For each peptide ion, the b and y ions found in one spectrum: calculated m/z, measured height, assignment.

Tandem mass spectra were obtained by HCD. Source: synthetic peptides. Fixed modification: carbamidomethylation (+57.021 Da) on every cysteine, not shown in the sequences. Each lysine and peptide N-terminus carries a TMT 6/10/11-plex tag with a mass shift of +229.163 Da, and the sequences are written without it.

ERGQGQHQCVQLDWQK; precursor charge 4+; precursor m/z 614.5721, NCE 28
252.671/5.0 (y2^2),
345.710/14.0 (y3^2),
376.276/60.0 (y1),
384.202/6.0 (b8^3),
403.224/2.0 (y4^2),
437.546/32.0 (b9^3),
443.241/2.0 (b6^2),
459.766/3.0 (y5^2),
470.568/24.0 (b10^3),
504.334/62.0 (y2),
511.770/18.0 (b7^2),
513.255/100.0 (b11^3),
523.795/2.0 (y6^2),
550.949/17.0 (b12^3),
575.799/13.0 (b8^2),
589.292/88.0 (b13^3),
651.318/11.0 (b14^3),
655.815/10.0 (b9^2),
690.414/28.0 (y3),
694.004/6.0 (b15^3),
705.349/20.0 (b10^2),
769.378/25.0 (b11^2),
805.441/23.0 (y4),
825.920/7.0 (b12^2),
883.434/34.0 (b13^2),
918.525/9.0 (y5),
976.473/3.0 (b14^2),
1046.583/2.0 (y6)

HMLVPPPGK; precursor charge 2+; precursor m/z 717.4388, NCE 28
362.731/1.0 (y5^2),
367.229/10.0 (b1),
376.276/4.0 (y1),
498.270/13.0 (b2),
530.350/7.0 (y3),
611.354/27.0 (b3),
627.403/14.0 (y4),
710.422/79.0 (b4),
724.456/100.0 (y5),
807.475/2.0 (b5),
823.524/8.0 (y6),
936.608/4.0 (y7),
1067.648/3.0 (y8)

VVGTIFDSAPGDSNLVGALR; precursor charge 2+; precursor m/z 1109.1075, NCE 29
175.119/18.2 (y1),
329.239/72.7 (b1),
416.262/18.2 (y4),
428.307/54.5 (b2),
485.328/18.2 (b3),
586.376/36.4 (b4),
699.460/45.5 (b5),
829.489/90.9 (y8),
846.529/18.2 (b6),
961.556/90.9 (b7),
1048.588/27.3 (b8),
1098.590/72.7 (y11),
1119.625/54.5 (b9),
1169.627/18.2 (y12),
1256.659/100.0 (y13),
1371.686/27.3 (y14),
1388.726/36.4 (b12),
1518.755/45.5 (y15),
1631.839/18.2 (y16),
1789.908/27.3 (y18),
1888.976/27.3 (y19)

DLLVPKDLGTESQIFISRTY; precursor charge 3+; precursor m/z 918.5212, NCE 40
182.081/3.0 (y1),
283.129/8.0 (y2),
345.197/80.0 (b1),
439.230/4.0 (y3),
458.281/72.0 (b2),
526.262/8.0 (y4),
562.876/7.0 (b6^2),
571.365/100.0 (b3),
620.389/44.0 (b7^2),
639.346/4.0 (y5),
670.434/47.0 (b4),
676.931/7.0 (b8^2),
705.442/5.0 (b9^2),
755.966/3.0 (b10^2),
786.414/8.0 (y6),
820.487/7.0 (b11^2),
864.003/6.0 (b12^2),
899.499/4.0 (y7),
928.032/13.0 (b13^2),
984.575/4.0 (b14^2),
994.039/1.0 (y15^2),
1027.557/3.0 (y8),
1042.565/15.0 (y16^2),
1058.109/2.0 (b15^2),
1092.099/3.0 (y17^2),
1114.589/9.0 (y9),
1148.641/1.0 (y18^2),
1205.183/1.0 (y19^2),
1243.632/2.0 (y10),
1344.679/2.0 (y11),
1401.701/7.0 (y12),
1514.785/13.0 (y13),
1629.812/4.0 (y14)

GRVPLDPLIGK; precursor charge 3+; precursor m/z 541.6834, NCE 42
222.150/10.0 (b2^2),
271.684/2.0 (b3^2),
320.211/3.0 (b4^2),
376.276/7.0 (y1),
376.753/6.0 (b5^2),
433.297/37.0 (y2),
434.266/100.0 (b6^2),
443.293/4.0 (b2),
482.793/6.0 (b7^2),
539.335/4.0 (b8^2),
542.361/2.0 (b3),
546.381/22.0 (y3),
639.414/2.0 (b4),
659.465/6.0 (y4),
752.498/1.0 (b5),
756.518/24.0 (y5),
867.525/9.0 (b6)

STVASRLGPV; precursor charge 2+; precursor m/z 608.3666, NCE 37
215.139/100.0 (y2),
272.160/38.0 (y3),
317.202/34.0 (b1),
385.245/5.0 (y4),
416.248/54.0 (b6^2),
418.250/22.0 (b2),
472.790/6.0 (b7^2),
501.301/12.0 (b8^2),
517.318/32.0 (b3),
541.346/5.0 (y5),
549.827/12.0 (b9^2),
588.355/36.0 (b4),
628.378/10.0 (y6),
675.387/13.0 (b5),
699.415/22.0 (y7),
798.483/15.0 (y8),
899.531/30.0 (y9)

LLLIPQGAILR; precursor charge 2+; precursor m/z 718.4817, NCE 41
175.119/46.0 (y1),
288.203/7.0 (y2),
343.254/75.0 (b1),
377.732/1.0 (y7^2),
401.287/3.0 (y3),
456.338/82.0 (b2),
472.324/3.0 (y4),
529.346/7.0 (y5),
569.422/100.0 (b3),
657.404/3.0 (y6),
682.506/82.0 (b4),
754.457/78.0 (y7),
867.541/24.0 (y8),
907.618/2.0 (b6),
964.639/3.0 (b7),
980.625/30.0 (y9),
1035.676/6.0 (b8),
1093.709/40.0 (y10),
1148.760/1.0 (b9)

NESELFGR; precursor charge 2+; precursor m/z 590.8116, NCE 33
175.119/49.0 (y1),
232.140/13.0 (y2),
344.213/25.0 (b1),
379.209/10.0 (y3),
473.256/34.0 (b2),
492.293/46.0 (y4),
560.288/11.0 (b3),
621.336/5.0 (y5),
689.330/100.0 (b4),
708.367/32.0 (y6),
802.414/77.0 (b5),
837.410/17.0 (y7),
949.483/36.0 (b6),
1006.504/23.0 (b7)

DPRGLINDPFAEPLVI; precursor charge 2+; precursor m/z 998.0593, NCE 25
231.170/3.0 (y2),
345.197/100.0 (b1),
441.307/27.0 (y4),
555.809/14.0 (b8^2),
570.350/2.0 (y5),
598.351/1.0 (b3),
677.869/2.0 (b10^2),
713.388/5.0 (b11^2),
777.909/37.0 (b12^2),
826.436/6.0 (b13^2),
881.541/1.0 (b6),
882.978/32.0 (b14^2),
885.508/28.0 (y8),
932.512/60.0 (b15^2),
995.584/1.0 (b7),
1110.610/29.0 (b8),
1425.769/1.0 (b11),
1554.811/3.0 (b12),
1650.921/7.0 (y15)